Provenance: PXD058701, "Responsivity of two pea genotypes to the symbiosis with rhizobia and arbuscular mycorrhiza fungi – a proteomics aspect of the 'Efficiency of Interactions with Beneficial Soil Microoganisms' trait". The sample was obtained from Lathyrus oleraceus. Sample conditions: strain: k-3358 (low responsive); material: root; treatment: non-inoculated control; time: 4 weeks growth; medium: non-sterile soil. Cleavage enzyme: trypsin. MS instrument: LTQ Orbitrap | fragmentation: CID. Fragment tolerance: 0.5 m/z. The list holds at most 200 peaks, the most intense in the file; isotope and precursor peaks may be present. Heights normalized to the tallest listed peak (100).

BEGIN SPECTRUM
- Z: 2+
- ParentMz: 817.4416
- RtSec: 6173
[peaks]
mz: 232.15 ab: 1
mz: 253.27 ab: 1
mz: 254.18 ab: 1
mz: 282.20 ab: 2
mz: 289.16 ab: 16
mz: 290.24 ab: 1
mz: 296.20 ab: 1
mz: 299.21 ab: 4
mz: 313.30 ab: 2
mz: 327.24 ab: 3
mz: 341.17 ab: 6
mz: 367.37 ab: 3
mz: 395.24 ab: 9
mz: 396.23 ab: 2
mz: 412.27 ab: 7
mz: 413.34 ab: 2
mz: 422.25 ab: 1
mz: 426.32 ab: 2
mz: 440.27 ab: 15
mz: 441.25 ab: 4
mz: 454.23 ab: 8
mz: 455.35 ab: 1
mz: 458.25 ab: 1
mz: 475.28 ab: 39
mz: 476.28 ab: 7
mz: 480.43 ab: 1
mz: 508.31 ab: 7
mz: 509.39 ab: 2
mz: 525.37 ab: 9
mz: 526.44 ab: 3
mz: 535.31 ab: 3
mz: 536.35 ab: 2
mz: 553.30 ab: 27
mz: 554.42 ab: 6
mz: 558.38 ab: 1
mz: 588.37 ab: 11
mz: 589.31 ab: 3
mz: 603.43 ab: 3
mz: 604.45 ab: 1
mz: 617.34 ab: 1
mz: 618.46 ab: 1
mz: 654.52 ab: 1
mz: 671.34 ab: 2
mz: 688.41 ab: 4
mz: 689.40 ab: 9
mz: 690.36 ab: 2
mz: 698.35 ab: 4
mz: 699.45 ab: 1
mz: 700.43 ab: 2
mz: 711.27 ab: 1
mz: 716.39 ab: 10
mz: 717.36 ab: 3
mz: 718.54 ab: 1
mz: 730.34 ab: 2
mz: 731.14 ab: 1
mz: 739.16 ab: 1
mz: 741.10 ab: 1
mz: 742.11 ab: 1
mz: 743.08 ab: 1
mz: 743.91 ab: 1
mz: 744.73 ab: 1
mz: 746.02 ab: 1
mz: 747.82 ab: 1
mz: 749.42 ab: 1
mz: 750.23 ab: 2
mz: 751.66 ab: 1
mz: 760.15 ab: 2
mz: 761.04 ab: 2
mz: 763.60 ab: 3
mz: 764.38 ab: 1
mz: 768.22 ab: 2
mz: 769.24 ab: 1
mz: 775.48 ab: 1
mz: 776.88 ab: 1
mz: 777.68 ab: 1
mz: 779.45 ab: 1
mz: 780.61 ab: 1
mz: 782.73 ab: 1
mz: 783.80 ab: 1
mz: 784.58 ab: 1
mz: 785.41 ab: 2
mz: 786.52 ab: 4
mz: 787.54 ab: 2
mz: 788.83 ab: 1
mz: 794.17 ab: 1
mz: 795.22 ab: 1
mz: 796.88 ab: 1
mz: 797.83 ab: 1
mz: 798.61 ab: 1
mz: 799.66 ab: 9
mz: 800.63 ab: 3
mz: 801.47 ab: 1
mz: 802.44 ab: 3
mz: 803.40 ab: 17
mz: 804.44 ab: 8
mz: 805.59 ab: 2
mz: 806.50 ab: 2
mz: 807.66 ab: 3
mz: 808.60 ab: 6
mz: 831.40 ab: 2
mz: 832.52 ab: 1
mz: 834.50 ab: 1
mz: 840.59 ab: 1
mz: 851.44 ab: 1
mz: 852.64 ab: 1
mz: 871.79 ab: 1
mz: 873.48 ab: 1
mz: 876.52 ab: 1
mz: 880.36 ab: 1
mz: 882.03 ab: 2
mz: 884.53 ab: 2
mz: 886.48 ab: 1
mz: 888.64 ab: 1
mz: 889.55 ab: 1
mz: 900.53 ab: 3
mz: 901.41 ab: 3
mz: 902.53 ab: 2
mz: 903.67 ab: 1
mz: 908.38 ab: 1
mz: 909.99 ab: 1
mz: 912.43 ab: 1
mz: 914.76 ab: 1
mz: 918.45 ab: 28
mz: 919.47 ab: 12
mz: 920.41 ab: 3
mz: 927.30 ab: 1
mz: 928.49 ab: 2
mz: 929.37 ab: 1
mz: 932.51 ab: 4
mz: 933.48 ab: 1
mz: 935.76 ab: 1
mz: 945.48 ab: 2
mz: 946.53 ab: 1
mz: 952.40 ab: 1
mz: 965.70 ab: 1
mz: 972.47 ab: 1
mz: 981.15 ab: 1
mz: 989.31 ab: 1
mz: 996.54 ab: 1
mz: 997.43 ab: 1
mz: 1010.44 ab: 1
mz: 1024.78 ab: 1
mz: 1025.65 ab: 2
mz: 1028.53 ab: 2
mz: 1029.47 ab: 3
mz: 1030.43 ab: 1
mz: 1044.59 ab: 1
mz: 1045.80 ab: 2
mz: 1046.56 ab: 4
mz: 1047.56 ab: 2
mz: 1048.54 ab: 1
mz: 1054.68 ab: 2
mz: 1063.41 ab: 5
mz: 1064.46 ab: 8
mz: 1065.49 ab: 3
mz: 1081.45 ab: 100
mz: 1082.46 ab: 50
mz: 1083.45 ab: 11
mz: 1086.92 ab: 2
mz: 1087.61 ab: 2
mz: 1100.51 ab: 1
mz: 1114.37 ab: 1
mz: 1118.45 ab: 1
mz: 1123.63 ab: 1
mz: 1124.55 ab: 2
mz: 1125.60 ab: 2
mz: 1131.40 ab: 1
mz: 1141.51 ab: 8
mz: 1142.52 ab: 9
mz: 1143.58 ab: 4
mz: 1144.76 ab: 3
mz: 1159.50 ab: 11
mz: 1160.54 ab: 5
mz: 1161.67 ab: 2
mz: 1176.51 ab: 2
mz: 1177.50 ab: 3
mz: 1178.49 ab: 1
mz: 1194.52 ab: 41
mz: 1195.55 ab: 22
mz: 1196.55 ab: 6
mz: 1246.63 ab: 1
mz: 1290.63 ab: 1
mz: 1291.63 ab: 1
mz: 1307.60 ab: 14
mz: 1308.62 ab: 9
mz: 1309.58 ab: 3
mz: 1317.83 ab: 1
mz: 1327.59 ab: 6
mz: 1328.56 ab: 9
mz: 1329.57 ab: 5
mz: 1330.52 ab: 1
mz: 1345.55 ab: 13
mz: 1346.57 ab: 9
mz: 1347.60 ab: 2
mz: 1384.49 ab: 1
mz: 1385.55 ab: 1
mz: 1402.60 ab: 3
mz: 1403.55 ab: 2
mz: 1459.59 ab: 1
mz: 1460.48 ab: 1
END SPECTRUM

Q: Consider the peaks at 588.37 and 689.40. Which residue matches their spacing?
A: Taking the difference yields 101.03, in agreement with threonine (T), residue mass 101.05.

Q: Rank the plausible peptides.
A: VGGLLIYDNTLWGGR
Confidence: 0.99

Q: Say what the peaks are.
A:
- 289.16: y3
- 299.21: a4
- 327.24: b4
- 412.27: a5
- 440.27: b5
- 441.25: b5 iso1
- 475.28: y4
- 476.28: y4 iso1
- 525.37: a6
- 535.31: b6-H2O
- 553.30: b6
- 554.42: b6 iso1
- 588.37: y5
- 589.31: y5 iso1
- 671.34: y6-H2O
- 688.41: a7
- 689.40: y6
- 690.36: y6 iso1
- 698.35: b7-H2O
- 699.45: b7-H2O iso1
- 716.39: b7
- 717.36: b7 iso1
- 803.40: y7
- 804.44: y7 iso1
- 901.41: y8-NH3
- 902.53: y8-NH3 iso1
- 918.45: y8
- 919.47: y8 iso1
- 945.48: b9
- 946.53: b9 iso1
- 1028.53: b10-H2O
- 1029.47: b10-NH3
- 1030.43: b10-NH3 iso1
- 1046.56: b10
- 1047.56: b10 iso1
- 1063.41: y9-H2O
- 1064.46: y9-NH3
- 1065.49: y9-NH3 iso1
- 1081.45: y9
- 1082.46: y9 iso1
- 1141.51: b11-H2O
- 1142.52: b11-NH3
- 1143.58: b11-NH3 iso1
- 1159.50: b11
- 1160.54: b11 iso1
- 1176.51: y10-H2O
- 1177.50: y10-NH3
- 1178.49: y10-NH3 iso1
- 1194.52: y10
- 1195.55: y10 iso1
- 1307.60: y11
- 1308.62: y11 iso1
- 1327.59: b12-H2O
- 1345.55: b12
- 1346.57: b12 iso1